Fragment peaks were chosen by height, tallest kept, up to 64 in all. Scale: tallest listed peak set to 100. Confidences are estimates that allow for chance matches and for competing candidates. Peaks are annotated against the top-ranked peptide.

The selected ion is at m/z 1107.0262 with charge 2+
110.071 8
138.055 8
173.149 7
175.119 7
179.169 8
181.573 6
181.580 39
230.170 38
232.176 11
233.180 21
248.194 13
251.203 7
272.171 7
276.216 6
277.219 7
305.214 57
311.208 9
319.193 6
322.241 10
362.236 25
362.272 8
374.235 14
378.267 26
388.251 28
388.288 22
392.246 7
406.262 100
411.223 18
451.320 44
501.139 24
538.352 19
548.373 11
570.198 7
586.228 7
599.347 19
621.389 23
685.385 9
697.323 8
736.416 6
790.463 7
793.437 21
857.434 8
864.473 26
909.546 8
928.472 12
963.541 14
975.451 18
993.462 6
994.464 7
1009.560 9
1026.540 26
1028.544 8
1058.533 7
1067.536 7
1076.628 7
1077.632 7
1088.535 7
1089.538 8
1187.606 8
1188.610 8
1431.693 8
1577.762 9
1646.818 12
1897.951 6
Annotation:
- 305.214: cleaved tag
- 378.267: a1
- 406.262: b1
- 451.320: y1
- 538.352: y2
- 621.389: y3-CH4SO
- 685.385: y3
- 736.416: y4-CH4SO
- 793.437: y5-CH4SO
- 857.434: y5
- 864.473: y6-CH4SO
- 928.472: y6
- 963.541: y7-CH4SO
- 975.451: b6-H3PO4
- 1076.628: y8-CH4SO
- 1077.632: y8-CH4SO 13C
- 1088.535: b7-H3PO4
- 1089.538: b7-H3PO4 13C
- 1187.606: b8-H3PO4
- 1188.610: b8-H3PO4 13C
Candidate: [+304.2071]-TPS[+79.9663]C[+57.0215]QDIVAGDM[+15.9949]SK[+304.2071]
Confidence: 0.85
Also possible: [+304.2071]-T[+79.9663]PSC[+57.0215]QDIVAGDM[+15.9949]SK[+304.2071] (0.15)
Localization is not certain.
Mods: a TMTpro tag on the N-terminus, phosphorylation on S3, carbamidomethylation on C4, oxidation on M12 and a TMTpro tag on K14 | Molecular formula: C76[13C]14H152N19[15N]4O34PS2 | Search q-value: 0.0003 | Protein: Lymphocyte-specific protein 1 (Lsp1, P19973) | Location: 271-284 | Measured neutral mass: 2212.038 Da | Stretches of unproven order: P2-V8, G10-D11

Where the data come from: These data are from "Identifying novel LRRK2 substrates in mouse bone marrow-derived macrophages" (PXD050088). The sample comes from Mus musculus. Cells lysed in urea buffer, reduced, alkylated, digested with LysC and trypsin, TMTpro 16-plex labelled and pooled. Phosphopeptides enriched by sequential metal oxide affinity chromatography (SMOAC), basic reversed-phase fractionated, analysed on an Orbitrap Eclipse with HCD MS2 or SPS MS3. Sample details: material: bone marrow-derived macrophages. Digestion of the proteins employed trypsin. Data were collected with HCD fragmentation on Orbitrap Eclipse.